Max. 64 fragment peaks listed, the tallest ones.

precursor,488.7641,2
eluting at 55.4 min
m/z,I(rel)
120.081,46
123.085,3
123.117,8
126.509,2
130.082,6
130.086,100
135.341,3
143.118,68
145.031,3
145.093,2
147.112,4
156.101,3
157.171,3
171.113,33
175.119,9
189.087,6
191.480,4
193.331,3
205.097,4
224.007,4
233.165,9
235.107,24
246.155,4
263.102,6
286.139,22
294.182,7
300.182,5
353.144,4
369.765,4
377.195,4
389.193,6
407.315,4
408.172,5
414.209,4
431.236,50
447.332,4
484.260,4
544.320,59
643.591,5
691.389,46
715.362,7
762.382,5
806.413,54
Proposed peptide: GLDFINAAR (confidence 0.99)
Modifications: none; Elemental formula: C43H69N13O13; Calculated monoisotopic mass: 975.5138 Da; Precursor error: -0.1 ppm; Bond coverage: 6 of 8; Organism: Candidatus Thiodictyon; Stretches of unproven order: G1-L2, N6-A7
Peak labels: 175.12: y1, 246.16: y2, 431.24: y4, 544.32: y5, 691.39: y6, 806.41: y7, 171.11: b2, 286.14: b3, 414.21: y4-NH3, 143.12: a2, 235.11: internal-DF-CO, 263.10: internal-DF, 120.08: imm F

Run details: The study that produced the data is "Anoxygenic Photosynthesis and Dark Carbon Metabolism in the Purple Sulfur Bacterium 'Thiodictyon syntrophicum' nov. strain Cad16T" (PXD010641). Sampled organism(s): Candidatus Thiodictyon syntrophicum str. Cad16. Proteins were digested with trypsin. Acquisition details: instrument Q Exactive, fragmentation HCD.